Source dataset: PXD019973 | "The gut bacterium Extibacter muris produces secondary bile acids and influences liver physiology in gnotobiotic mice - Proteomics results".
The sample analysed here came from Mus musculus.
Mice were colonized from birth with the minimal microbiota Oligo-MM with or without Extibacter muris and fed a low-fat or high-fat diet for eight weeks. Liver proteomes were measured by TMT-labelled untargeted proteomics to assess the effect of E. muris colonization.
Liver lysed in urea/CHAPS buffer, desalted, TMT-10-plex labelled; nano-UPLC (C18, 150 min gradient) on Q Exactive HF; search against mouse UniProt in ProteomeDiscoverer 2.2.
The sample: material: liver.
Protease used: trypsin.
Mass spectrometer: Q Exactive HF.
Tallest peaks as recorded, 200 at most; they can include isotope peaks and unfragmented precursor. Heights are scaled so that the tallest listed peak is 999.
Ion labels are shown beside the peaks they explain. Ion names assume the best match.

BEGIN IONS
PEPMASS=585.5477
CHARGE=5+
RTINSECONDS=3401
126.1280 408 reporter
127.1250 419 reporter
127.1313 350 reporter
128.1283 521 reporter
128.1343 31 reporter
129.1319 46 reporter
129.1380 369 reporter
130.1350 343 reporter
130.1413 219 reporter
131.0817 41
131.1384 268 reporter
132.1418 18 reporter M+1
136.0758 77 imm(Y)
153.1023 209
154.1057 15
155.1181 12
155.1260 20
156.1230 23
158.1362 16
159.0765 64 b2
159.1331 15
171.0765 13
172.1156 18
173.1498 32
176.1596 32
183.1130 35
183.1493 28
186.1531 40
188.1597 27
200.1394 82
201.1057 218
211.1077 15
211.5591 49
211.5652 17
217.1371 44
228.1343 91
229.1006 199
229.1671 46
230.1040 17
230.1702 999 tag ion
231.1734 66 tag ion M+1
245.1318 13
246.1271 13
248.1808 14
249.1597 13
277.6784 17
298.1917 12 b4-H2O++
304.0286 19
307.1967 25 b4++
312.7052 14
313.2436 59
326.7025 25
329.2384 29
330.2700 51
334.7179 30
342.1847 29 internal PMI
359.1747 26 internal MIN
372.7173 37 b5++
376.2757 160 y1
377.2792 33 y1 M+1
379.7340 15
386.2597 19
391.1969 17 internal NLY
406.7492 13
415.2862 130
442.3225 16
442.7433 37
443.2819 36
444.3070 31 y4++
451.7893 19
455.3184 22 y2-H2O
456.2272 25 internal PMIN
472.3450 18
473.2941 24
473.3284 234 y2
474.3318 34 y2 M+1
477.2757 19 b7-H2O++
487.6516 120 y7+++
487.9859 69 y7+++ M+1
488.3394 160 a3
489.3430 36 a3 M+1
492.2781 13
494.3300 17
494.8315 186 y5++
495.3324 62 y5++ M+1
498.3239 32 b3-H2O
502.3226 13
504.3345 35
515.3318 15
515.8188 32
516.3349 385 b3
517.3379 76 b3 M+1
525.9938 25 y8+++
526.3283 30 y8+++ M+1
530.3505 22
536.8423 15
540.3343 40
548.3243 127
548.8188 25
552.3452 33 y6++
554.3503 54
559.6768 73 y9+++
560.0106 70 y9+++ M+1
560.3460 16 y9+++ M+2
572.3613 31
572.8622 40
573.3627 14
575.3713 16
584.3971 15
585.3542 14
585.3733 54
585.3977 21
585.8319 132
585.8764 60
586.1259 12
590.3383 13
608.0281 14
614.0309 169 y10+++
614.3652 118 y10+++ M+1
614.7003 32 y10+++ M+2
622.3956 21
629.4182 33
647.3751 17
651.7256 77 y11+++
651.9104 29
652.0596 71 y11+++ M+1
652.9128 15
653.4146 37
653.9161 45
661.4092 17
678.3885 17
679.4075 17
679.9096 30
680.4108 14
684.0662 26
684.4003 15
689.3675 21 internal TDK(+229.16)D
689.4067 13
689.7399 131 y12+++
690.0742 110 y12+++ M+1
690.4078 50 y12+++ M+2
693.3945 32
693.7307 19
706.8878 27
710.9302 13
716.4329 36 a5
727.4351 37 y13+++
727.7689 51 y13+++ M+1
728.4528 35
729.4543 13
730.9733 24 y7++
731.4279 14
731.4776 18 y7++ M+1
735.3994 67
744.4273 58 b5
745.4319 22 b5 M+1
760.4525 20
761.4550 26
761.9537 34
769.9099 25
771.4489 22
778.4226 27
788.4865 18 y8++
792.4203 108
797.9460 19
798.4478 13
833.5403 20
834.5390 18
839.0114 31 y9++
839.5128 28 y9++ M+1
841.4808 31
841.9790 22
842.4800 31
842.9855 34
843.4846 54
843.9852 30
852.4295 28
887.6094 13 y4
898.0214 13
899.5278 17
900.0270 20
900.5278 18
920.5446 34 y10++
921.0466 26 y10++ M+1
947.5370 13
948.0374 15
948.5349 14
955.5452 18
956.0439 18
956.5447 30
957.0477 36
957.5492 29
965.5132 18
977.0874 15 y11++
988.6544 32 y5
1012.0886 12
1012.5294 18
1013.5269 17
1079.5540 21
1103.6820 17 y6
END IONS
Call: TGK(+229.16)PMINLYTDK(+229.16)DTGK(+229.16)PK(+229.16), confident
Modified residues: a TMT 6/10/11-plex tag on K3, a TMT 6/10/11-plex tag on K12, a TMT 6/10/11-plex tag on K16 and a TMT 6/10/11-plex tag on K18
Formula: C120[13C]16H227N27[15N]4O36S
Calculated mass: 2922.7024 Da
Explained intensity: 64%
Backbone bonds with an ion: 15 of 17
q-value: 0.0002
Organism: Mus musculus
Measured neutral mass: 2922.702 Da
Residues the ladder does not order: T1-G2, G15-K16